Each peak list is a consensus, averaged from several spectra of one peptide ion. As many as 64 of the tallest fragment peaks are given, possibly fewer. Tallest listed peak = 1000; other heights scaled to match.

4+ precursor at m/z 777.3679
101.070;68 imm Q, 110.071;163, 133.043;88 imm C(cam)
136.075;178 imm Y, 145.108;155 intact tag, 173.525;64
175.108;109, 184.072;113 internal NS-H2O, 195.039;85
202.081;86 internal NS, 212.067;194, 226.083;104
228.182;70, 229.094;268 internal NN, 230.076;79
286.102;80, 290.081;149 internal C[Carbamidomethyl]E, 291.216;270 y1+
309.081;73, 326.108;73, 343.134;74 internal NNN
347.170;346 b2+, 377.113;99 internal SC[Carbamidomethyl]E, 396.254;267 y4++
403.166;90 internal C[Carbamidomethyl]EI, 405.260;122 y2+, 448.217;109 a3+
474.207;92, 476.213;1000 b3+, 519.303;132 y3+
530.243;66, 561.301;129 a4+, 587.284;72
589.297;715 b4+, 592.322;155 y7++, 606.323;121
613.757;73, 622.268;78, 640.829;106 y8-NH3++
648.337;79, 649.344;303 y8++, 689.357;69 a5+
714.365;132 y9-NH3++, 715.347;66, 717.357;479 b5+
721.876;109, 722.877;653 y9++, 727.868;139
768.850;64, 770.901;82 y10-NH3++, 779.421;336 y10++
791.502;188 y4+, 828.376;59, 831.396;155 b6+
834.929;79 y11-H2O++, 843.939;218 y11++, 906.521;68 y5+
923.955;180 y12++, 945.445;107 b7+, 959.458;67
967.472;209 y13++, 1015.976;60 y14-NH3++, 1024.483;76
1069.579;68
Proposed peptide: [iTRAQ4plex]-SDEIQNNNNSC[Carbamidomethyl]EIFNNYDK[iTRAQ4plex]NNK[iTRAQ4plex] (0.99)
Mods: an iTRAQ 4-plex tag on the N-terminus, carbamidomethylation on C11, an iTRAQ 4-plex tag on K19 and an iTRAQ 4-plex tag on K22 | Intensity explained: 78% | Bond coverage: 18 of 21

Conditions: The sample material stems from Plasmodium falciparum. Fragmentation method: HCD.